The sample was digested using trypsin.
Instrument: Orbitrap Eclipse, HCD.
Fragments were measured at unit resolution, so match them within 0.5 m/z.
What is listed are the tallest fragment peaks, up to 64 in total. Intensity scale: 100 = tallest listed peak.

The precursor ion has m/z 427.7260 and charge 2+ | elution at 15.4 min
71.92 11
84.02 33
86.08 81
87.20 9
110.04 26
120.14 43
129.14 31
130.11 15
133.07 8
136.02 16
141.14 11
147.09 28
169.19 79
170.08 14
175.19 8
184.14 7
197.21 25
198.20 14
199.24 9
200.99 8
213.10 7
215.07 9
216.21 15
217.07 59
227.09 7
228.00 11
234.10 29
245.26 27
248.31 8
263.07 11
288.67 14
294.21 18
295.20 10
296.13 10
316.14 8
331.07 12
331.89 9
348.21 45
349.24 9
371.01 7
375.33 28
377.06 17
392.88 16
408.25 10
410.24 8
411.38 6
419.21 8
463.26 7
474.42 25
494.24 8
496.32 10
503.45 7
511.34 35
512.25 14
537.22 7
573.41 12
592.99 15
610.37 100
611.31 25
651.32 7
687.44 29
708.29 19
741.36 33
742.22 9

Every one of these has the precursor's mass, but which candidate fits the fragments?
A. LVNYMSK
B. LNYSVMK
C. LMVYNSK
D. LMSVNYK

Choice C (LMVYNSK). Matched b and y ion counts: 6 for A, 6 for B, 9 for C and 7 for D.

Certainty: almost certain
Assigned peaks: 129.14 -> y1-H2O | 136.02 -> immonium Y | 147.09 -> y1 | 217.07 -> a2 | 227.09 -> b2-H2O | 234.10 -> y2 | 245.26 -> b2 | 316.14 -> a3 | 348.21 -> y3 | 494.24 -> y4-NH3 | 511.34 -> y4 | 512.25 -> y4 isotope | 610.37 -> y5 | 611.31 -> y5 isotope | 708.29 -> b6 | 741.36 -> y6 | 742.22 -> y6 isotope